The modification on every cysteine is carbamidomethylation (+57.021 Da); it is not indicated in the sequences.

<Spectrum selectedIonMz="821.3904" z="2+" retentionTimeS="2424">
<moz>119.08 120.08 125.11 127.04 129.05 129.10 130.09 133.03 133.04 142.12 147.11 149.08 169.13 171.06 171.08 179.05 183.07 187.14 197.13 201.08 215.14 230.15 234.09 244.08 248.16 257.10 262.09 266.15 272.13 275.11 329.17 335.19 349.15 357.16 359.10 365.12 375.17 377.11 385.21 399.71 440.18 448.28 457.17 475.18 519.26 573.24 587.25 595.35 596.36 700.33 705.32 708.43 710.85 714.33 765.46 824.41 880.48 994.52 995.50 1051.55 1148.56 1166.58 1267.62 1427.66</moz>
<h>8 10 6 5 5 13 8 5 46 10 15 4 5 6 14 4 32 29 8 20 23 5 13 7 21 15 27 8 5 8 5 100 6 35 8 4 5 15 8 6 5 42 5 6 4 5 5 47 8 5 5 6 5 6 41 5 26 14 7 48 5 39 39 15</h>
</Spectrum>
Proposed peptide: LTCTDGNDGLFISTK (confidence 0.99)
Chemical formula: C69H112N18O26S
Mass error: -3.3 ppm
Matched intensity: 74%
Observed mass: 1640.766 Da
Ions assigned:
120.08 F immonium
129.10 y(1)-H2O
130.09 y(1)-NH3
133.04 C(cam) immonium
147.11 y(1)
187.14 a(2)
197.13 b(2)-H2O
215.14 b(2)
230.15 y(2)-H2O
234.09 int. TC-CO
244.08 int. TC-H2O
248.16 y(2)
262.09 int. TC
335.19 y(3)
357.16 b(3)-H2O
359.10 int. CTD-H2O
375.17 b(3)
377.11 int. CTD
448.28 y(4)
573.24 b(5)-H2O
595.35 y(5)
705.32 y(13)-H2O^2+
708.43 y(6)
714.33 y(13)^2+
765.46 y(7)
880.48 y(8)
994.52 y(9)
1051.55 y(10)
1148.56 y(11)-H2O
1166.58 y(11)
1267.62 y(12)
1427.66 y(13)

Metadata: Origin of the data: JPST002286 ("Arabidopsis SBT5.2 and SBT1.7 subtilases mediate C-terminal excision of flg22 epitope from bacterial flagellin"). The sample: organism: Arabidopsis thaliana; strain: Columbia; material: submerged culture medium; genotype: wild type; medium: B5 liquid medium with 1% sucrose; extract: Lys-C/trypsin digest. The sample was digested using trypsin. The fragmentation method was HCD, and the measurements were made on Q Exactive.